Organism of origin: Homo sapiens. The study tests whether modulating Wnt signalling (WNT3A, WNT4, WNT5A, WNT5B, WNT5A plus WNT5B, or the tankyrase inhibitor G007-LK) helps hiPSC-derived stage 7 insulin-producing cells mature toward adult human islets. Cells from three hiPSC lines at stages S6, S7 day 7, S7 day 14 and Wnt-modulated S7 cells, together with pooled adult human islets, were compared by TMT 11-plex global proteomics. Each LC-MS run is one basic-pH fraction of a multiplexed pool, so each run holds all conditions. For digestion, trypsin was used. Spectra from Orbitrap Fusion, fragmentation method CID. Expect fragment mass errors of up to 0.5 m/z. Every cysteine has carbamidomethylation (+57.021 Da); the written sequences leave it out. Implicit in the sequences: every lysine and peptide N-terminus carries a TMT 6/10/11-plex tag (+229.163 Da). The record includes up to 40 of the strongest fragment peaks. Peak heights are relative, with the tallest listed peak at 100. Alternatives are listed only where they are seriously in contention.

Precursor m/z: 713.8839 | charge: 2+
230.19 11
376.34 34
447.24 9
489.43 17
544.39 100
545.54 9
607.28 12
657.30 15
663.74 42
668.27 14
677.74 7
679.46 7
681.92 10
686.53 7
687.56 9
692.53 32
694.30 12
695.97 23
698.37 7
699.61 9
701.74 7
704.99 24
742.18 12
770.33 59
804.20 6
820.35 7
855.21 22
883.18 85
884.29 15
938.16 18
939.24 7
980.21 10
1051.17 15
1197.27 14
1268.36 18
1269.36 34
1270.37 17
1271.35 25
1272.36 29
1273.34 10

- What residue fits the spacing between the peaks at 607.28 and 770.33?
  The gap amounts to 163.05; the matching residue is tyrosine (Y) at residue mass 163.06.

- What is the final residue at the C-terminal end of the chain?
  Lysine (K).

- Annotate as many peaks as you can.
  376.34 -> y1 +K, 544.39 -> y3 +PA, 657.30 -> y4 +I, 820.35 -> y5 +Y, 607.28 -> b3 +GCC, 770.33 -> b4 +Y, 883.18 -> b5 +I, 447.24 -> b2 or y2, 704.99 -> precursor-H2O^2, 545.54 -> y3 iso1, 884.29 -> b5 iso1

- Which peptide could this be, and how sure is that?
  GCCYIPAK
Posterior probability: 99%
Other possibilities: none close

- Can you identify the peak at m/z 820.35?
  m/z 820.35 is assigned as y5, that is, the last 5 residues (YIPAK), charge 1+.